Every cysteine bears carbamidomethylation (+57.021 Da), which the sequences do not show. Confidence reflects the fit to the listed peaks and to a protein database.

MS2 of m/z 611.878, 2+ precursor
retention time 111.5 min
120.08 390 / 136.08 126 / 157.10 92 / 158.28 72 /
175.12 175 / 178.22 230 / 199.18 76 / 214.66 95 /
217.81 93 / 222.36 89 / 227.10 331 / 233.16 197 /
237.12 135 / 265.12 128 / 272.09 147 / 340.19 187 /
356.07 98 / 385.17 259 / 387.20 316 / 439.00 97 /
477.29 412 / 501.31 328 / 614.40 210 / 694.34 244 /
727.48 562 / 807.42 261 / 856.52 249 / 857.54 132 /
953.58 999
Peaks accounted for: y1 +R at 175.12, y4 +VQV at 501.31, y5 +I at 614.40, y6 +L at 727.48, y7 +E at 856.52, y8 +P at 953.58, y8(2+) at 477.29, b2 +VG at 157.10, internal PE at 227.10, internal IPE at 340.19
Peptide: VGIPELIVQVR
Confidence: 99%
Not ruled out: none
Modifications: none
Theoretical neutral mass: 1221.7445 Da
Bond coverage: 7 of 10
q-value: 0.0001
Organism: Homo sapiens
Stretches of unproven order: V1-G2, V8-V10

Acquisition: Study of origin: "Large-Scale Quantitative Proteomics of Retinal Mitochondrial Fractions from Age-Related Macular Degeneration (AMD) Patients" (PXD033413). Sample origin: Homo sapiens. Sample conditions: material: retinal pigment epithelium, organelle-enriched fraction; clinical group: early AMD (Minnesota Grading System stage 2). The peptides come from proteins digested with trypsin. MS used: Orbitrap Fusion Lumos.